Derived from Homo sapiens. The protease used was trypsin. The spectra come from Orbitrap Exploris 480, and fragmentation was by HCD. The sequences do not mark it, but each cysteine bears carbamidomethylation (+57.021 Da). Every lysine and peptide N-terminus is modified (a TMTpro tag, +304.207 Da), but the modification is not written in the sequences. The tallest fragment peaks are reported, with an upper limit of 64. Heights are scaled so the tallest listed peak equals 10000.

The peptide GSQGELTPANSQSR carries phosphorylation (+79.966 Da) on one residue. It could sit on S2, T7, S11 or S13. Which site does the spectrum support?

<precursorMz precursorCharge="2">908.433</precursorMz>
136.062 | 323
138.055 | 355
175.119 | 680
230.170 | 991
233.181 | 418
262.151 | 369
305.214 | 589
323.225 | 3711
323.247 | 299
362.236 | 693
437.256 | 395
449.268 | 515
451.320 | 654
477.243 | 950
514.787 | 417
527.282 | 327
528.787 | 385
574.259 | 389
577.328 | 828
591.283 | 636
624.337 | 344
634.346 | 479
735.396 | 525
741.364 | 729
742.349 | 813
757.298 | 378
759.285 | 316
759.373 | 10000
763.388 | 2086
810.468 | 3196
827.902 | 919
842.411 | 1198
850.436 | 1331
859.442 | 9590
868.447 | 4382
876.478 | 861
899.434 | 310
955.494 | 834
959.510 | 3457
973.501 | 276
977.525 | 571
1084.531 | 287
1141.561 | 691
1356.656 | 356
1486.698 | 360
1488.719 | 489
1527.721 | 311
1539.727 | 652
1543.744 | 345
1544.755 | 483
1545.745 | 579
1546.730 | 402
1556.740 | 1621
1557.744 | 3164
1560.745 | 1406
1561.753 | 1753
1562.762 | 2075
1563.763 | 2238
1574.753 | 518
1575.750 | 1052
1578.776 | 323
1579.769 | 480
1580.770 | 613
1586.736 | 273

Answer: T7 (GSQGELT(ph)PANSQSR). Ion evidence (y4 at 477.243, y5 at 591.283 and y7 at 759.373) fits T7, not S11. A fit to b3 at 577.328, b5 at 763.388 and b6 at 876.478 is obtained with T7 and not with S2. T7 fits y4 at 477.243, y5 at 591.283 and y7 at 759.373; the alternative, S13, fails to.

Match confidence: 0.99
Explained peaks: 175.119 y1 | 262.151 y2 | 477.243 y4 | 591.283 y5 | 759.373 y7 | 362.236 b1 | 449.268 b2 | 577.328 b3 | 634.346 b4 | 763.388 b5 | 876.478 b6 | 574.259 y5-NH3 | 741.364 y7-H2O | 742.349 y7-NH3 | 842.411 y8-H3PO4 | 955.494 y9-H3PO4 | 1084.531 y10-H3PO4 | 1141.561 y11-H3PO4 | 1356.656 y13-H3PO4 | 959.510 b7-H3PO4 | 735.396 a5 | 859.442 parent-H3PO4++ | 899.434 parent-H2O++ | 305.214 cleaved tag